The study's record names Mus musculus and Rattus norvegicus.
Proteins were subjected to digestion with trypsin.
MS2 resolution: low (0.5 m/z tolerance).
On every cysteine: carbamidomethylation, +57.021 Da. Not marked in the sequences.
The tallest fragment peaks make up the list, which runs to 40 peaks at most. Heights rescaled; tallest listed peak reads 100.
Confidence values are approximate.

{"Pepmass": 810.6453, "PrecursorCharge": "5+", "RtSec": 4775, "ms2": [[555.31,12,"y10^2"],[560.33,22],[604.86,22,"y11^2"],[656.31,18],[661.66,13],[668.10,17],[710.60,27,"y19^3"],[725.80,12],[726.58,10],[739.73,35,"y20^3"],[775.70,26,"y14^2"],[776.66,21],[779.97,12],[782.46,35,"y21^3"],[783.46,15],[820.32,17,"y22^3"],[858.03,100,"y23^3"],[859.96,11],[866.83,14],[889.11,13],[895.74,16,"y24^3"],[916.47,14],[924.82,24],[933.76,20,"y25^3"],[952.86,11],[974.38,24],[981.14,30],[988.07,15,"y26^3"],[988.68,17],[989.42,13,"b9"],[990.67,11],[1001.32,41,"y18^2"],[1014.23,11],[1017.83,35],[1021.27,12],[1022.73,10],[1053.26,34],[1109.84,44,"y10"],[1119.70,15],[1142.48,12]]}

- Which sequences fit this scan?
  LLQGATFEEVYNIILESKPEPQVELVVSRPIGDIPR (99%)

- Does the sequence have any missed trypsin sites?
  No.

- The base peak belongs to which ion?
  The ion at m/z 858.03 is y23^3, corresponding to the last 23 residues (ILESKPEPQVELVVSRPIGDIPR), charge 3+.

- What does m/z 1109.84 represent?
  The peak at m/z 1109.84 belongs to y10, i.e. the last 10 residues (VSRPIGDIPR), charge 1+.